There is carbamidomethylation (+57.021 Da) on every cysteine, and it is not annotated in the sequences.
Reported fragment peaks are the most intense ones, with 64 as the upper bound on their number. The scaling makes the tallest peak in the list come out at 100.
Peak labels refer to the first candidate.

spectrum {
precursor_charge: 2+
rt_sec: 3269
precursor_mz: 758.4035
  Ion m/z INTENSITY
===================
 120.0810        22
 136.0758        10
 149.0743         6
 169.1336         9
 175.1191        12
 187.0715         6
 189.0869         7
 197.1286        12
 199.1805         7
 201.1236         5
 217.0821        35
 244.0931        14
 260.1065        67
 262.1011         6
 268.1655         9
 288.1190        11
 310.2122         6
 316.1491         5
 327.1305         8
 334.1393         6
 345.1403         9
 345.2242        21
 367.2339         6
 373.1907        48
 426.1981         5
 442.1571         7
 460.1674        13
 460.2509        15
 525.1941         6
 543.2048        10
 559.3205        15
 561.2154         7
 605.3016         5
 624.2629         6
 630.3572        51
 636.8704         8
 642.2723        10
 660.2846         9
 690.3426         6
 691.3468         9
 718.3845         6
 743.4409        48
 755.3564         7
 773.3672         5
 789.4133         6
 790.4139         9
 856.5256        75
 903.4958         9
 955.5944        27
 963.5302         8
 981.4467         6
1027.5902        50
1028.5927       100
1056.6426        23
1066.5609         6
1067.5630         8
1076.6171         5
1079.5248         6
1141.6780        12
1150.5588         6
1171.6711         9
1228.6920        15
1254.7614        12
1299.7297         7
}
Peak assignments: 175.1191 y1+ | 187.0715 internal-DA | 189.0869 a2+ | 201.1236 internal-TV | 217.0821 b2+ | 244.0931 internal-DAG | 288.1190 b3+ | 316.1491 internal-DTV | 327.1305 b4-H2O+ | 345.1403 b4+ | 345.2242 y3+ | 442.1571 b5-H2O+ | 460.1674 b5+ | 460.2509 y4+ | 543.2048 b6-H2O+ | 559.3205 y5+ | 561.2154 b6+ | 630.3572 y6+ | 642.2723 b7-H2O+ | 660.2846 b7+ | 743.4409 y7+ | 755.3564 b8-H2O+ | 773.3672 b8+ | 856.5256 y8+ | 955.5944 y9+ | 1056.6426 y10+ | 1171.6711 y11+ | 1228.6920 y12+ | 1299.7297 y13+
Putative peptide: TDAGDTVLIAVDLGR (prob. 95%)
Theoretical neutral mass: 1514.7940 Da
Source protein: Phosphoribosylformylglycinamidine synthase (purL, Q0KBH8)
Protein positions: 848-862
Precursor neutral mass: 1514.792 Da
Stretches of unproven order: T1-D2, L13-G14

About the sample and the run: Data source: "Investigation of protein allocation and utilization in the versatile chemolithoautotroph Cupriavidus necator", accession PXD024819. The analysed material came from Cupriavidus necator H16. The sample: strain: H16 (DSM 428); genome: GCA_000009285.2; material: whole cells; setting: chemostat steady state; medium: minimal medium, ammonium limitation (fructose carbon source); dilution rate: 0.25 per hour. Peptides were generated by digestion with trypsin. Instrument = Q Exactive HF; fragmentation = HCD.